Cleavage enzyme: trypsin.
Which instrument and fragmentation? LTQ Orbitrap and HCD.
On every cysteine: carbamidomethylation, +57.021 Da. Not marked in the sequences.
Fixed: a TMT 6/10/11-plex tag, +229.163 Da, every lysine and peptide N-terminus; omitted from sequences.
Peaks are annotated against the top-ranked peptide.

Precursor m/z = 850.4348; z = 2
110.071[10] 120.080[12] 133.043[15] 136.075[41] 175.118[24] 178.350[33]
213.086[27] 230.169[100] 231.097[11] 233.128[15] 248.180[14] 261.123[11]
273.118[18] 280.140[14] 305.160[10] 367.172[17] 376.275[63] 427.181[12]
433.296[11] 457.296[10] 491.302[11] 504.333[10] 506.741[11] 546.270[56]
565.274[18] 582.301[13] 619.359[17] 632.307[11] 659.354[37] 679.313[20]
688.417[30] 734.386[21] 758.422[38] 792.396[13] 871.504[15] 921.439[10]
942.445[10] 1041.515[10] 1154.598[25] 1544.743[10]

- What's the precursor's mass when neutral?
  1698.855 Da [(m/z − 1.00728) × 2].

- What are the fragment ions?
  y1	175.118
y4	582.301
y7	942.445
y8	1041.515
y9	1154.598
b3	546.270
b4	659.354
b5	758.422
b6	871.504
y2-NH3	305.160
y4-NH3	565.274
immonium F	120.080
immonium C(cam)	133.043
immonium Y	136.075
tag ion	230.169

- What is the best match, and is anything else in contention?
  SNDLVLSCPYFR
Assignment confidence: confident, 99%
Competing matches: none in contention

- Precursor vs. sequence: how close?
  The computed m/z is 850.4374; the error is therefore -3.0 ppm.

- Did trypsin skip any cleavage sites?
  The peptide contains none.

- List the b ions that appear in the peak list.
  b3, b4, b5 and b6.

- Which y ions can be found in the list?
  y1, y4, y7, y8 and y9.